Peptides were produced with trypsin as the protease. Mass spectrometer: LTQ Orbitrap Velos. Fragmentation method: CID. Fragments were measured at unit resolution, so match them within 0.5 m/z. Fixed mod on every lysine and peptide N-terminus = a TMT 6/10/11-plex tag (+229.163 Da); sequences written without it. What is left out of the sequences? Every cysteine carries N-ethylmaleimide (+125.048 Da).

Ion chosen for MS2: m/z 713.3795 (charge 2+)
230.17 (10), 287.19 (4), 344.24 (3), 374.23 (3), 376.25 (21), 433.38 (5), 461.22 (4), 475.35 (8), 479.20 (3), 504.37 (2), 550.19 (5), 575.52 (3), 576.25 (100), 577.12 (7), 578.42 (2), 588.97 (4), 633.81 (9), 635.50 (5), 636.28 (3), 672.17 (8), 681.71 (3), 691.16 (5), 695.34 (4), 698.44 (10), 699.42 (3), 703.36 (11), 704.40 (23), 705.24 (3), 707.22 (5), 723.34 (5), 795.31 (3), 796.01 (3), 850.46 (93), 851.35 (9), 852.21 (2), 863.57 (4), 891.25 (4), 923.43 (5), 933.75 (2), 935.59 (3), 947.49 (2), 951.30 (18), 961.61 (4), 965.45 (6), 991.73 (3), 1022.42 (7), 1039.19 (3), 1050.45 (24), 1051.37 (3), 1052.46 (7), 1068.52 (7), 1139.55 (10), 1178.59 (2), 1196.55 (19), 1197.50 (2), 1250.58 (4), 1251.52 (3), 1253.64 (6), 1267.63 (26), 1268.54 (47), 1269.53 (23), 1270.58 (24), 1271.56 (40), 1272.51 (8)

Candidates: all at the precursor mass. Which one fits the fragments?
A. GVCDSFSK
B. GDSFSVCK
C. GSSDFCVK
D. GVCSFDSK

It is C, GSSDFCVK. Matched b and y ions: 4 for A, 7 for B, 14 for C and 5 for D.

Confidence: 99%
Ions assigned:
576.25 b4
850.46 y4
1050.45 b7
704.40 p-H2O 2+
376.25 y1
951.30 b6
703.36 y3
1139.55 y7
851.35 y4 13C
475.35 y2
1022.42 a7
1052.46 y6
577.12 b4 13C
965.45 y5
923.43 a6
433.38 a3
723.34 b5
461.22 b3
695.34 a5
287.19 b1
374.23 b2
1051.37 b7 13C
947.49 y5-H2O